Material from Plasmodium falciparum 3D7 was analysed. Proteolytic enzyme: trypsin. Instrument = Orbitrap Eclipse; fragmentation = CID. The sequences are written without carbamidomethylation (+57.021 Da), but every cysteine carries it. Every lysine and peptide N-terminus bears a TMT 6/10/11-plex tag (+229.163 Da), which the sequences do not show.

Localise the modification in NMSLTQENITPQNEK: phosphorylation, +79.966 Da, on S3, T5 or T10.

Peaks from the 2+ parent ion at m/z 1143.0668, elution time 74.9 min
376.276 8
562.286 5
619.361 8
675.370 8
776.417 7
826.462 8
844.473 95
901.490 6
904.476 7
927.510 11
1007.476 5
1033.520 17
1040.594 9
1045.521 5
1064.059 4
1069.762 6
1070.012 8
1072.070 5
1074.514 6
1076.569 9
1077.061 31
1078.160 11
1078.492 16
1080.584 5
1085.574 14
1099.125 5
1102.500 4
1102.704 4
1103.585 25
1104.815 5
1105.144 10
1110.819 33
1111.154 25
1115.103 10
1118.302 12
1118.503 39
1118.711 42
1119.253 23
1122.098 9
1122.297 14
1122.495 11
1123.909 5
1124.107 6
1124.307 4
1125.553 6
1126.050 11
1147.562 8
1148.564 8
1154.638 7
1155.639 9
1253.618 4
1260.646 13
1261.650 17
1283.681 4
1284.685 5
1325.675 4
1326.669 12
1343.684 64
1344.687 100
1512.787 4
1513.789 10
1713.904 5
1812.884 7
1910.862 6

Modification at T10 explains b7 at 1033.520, b8 at 1147.562 and b9 at 1260.646; modification at T5 does not. For b4 at 675.370, b7 at 1033.520 and b9 at 1260.646, T10 gives a match and placement on S3 gives none. The modified residue is T10: NMSLTQENIT[+79.9663]PQNEK.

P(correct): 99%
Fragment matches: y1 = 376.276; y3 = 619.361; y5 = 844.473; b3 = 562.286; b4 = 675.370; b5 = 776.417; b6 = 904.476; b7 = 1033.520; b8 = 1147.562; b9 = 1260.646; y5-H2O = 826.462; y6-H3PO4 = 927.510; y6-H2O = 1007.476; y7-H3PO4 = 1040.594; y8-H3PO4 = 1154.638; y9-H3PO4 = 1283.681; y11-H3PO4 = 1512.787; b10-H3PO4 = 1343.684; b8 isotope = 1148.564; y8-H3PO4 isotope = 1155.639; b9 isotope = 1261.650; y9-H3PO4 isotope = 1284.685; b10-H3PO4 isotope = 1344.687